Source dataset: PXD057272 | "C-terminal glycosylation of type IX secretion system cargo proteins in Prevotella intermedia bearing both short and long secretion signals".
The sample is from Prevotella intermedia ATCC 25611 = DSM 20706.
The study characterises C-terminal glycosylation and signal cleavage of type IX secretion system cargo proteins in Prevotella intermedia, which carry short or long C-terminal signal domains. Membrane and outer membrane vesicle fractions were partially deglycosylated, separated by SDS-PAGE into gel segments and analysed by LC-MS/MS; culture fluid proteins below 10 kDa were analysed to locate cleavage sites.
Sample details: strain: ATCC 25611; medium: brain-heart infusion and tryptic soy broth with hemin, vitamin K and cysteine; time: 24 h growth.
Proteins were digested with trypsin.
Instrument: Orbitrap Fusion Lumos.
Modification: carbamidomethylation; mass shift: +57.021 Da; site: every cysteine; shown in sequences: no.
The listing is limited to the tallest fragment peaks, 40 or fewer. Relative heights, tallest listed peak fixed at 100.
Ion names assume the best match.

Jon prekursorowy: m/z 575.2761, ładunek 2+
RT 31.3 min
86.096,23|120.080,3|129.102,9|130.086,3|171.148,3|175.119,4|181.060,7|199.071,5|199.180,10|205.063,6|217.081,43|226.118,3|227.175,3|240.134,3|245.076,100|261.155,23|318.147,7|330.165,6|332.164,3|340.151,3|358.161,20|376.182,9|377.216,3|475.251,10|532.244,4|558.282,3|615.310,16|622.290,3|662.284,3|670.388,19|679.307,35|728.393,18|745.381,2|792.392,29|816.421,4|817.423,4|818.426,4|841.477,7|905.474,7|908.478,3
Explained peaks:
86.10 L/I immonium
129.10 y1-H2O
130.09 y1-NH3
199.18 int IL-CO
205.06 int GM[Oxidation]
217.08 a2
227.18 int IL
245.08 b2
261.16 y2
318.15 int LGM[Oxidation]
330.17 a3
340.15 b3-H2O
358.16 b3
376.18 y3
475.25 y4
615.31 y6-CH4SO
622.29 y5
662.28 y6-NH3
679.31 y6
728.39 y7-CH4SO
792.39 y7
841.48 y8-CH4SO
905.47 y8
Proposed peptides:
- DEILGM[Oxidation]VDNK - almost certain, 99%
Modifications: oxidation on M6 | Monoisotopic mass: 1148.5383 Da | Mass error: -0.6 ppm | Matched intensity: 84% | Cleavages seen: 7 of 9 | Precursor neutral mass: 1148.538 Da